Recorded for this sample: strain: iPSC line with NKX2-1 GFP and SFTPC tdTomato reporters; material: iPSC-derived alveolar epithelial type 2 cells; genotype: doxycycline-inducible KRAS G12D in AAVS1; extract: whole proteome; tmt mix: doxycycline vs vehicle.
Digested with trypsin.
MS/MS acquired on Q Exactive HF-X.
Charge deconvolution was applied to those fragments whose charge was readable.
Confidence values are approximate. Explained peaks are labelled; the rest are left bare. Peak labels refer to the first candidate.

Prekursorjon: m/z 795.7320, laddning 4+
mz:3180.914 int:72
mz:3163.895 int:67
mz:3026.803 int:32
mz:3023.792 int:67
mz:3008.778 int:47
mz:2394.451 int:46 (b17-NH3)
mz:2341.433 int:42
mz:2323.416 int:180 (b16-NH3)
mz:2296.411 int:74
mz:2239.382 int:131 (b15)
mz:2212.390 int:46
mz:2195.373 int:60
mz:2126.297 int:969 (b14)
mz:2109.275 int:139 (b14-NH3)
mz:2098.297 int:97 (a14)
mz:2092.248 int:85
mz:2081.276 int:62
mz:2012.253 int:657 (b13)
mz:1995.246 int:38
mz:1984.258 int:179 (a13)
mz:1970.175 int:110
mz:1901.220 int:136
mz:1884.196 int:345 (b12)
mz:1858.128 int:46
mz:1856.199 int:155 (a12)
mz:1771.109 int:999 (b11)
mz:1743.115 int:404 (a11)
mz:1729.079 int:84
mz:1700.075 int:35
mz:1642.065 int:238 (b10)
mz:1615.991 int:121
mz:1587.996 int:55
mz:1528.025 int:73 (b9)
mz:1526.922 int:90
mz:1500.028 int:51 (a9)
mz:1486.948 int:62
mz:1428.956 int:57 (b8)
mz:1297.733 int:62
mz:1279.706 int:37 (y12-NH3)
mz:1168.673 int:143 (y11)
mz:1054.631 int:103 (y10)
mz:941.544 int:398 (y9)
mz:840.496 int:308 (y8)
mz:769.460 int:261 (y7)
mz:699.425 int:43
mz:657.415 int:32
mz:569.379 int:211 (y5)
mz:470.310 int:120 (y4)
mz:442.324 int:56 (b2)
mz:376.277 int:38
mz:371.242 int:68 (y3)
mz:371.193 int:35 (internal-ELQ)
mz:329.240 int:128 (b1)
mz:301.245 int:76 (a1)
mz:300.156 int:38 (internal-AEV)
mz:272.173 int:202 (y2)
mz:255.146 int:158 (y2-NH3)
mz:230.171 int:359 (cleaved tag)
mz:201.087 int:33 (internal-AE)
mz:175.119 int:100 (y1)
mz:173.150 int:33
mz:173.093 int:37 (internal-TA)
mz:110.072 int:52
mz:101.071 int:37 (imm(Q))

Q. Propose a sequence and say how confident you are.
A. (tmt)-VIGK(tmt)GGK(tmt)TVNELQNLTAAEVVVPR
Confidence: confident
Not ruled out: none

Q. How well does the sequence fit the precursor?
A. theoretical_mz=795.7325; error=-0.7 ppm.